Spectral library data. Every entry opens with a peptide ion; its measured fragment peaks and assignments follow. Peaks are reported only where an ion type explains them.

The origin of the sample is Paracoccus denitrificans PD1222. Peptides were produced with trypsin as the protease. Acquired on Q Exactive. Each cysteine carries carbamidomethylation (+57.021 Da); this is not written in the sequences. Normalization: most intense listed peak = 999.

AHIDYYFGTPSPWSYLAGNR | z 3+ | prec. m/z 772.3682
175.119:243 y1,
185.092:240 int. PS,
209.104:565 b2,
256.145:318 int. PW-CO,
284.140:324 int. PW,
322.188:225 b3,
346.184:299 y3,
371.171:136 int. SPW,
417.221:500 y4,
437.215:173 b4,
530.305:411 y5,
532.270:740 y9^2+,
600.278:288 b5,
624.312:125 y11^2+,
693.369:393 y6,
763.342:600 b6,
780.400:999 y7,
910.409:254 b7,
966.479:374 y8,
1050.472:227 b9-H2O,
1063.533:891 y9,
1068.480:337 b9,
1150.566:260 y10,
1247.620:646 y11
How sure: almost certain, 99%

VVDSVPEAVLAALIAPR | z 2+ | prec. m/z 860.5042
171.150:104 a2,
175.119:28 y1,
199.144:161 b2,
203.066:28 int. DS,
227.103:32 int. PE,
284.124:153 int. VDS-H2O,
302.135:41 int. VDS,
314.172:67 b3,
343.209:39 y3,
373.208:30 a4,
383.193:367 b4-H2O,
397.209:29 int. VPEA,
401.204:194 b4,
482.261:96 b5-H2O,
610.868:23 y12^2+,
711.449:76 y7,
824.536:83 y8,
923.608:24 y9,
994.640:59 y10,
1220.737:999 y12
How sure: almost certain, 99%

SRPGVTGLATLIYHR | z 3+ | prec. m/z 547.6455
136.076:554 immonium Y,
155.082:159 int. PG,
158.094:83 y1-NH3,
173.092:152 int. AT,
173.129:184 int. VT-CO,
175.119:811 y1,
187.144:140 int. TL-CO,
201.124:161 int. VT,
215.139:137 int. TL,
244.140:148 b2,
254.149:84 int. PGV,
312.178:274 y2,
384.722:76 b8^2+,
420.242:66 b9^2+,
475.243:744 y3,
497.284:70 b5,
588.326:999 y4,
655.353:702 b7,
701.408:361 y5,
740.440:220 a8,
768.438:401 b8,
802.458:516 y6,
811.479:144 a9,
839.470:263 b9,
873.495:336 y7,
922.512:214 b10-H2O,
940.520:205 b10,
1053.605:140 b11
How sure: almost certain, 99%

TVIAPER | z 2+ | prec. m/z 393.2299
70.066:121 immonium P,
72.082:180 immonium V,
74.061:86 a1,
84.045:48 immonium E-H2O,
86.097:999 immonium L/I,
102.056:47 immonium E,
157.134:54 int. IA-CO,
158.093:23 y1-NH3,
173.129:981 a2,
175.119:214 y1,
185.128:39 int. IA,
201.124:274 b2,
384.187:67 y3-NH3,
401.215:135 y3,
472.252:178 y4,
585.336:497 y5
How sure: almost certain, 98%

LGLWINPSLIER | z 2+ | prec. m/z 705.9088
112.087:51 immonium R-NH3,
143.118:123 a2,
158.092:42 y1-NH3,
159.092:999 immonium W,
171.113:143 b2,
175.119:304 y1,
272.175:380 int. LW-CO,
284.196:404 b3,
300.170:294 int. LW,
357.192:179 int. GLW,
414.215:45 int. WIN,
442.281:198 a4,
470.277:311 b4,
583.363:45 b5,
617.365:42 y5,
714.415:840 y6,
828.458:991 y7,
941.543:759 y8,
1127.613:272 y9
How sure: almost certain, 99%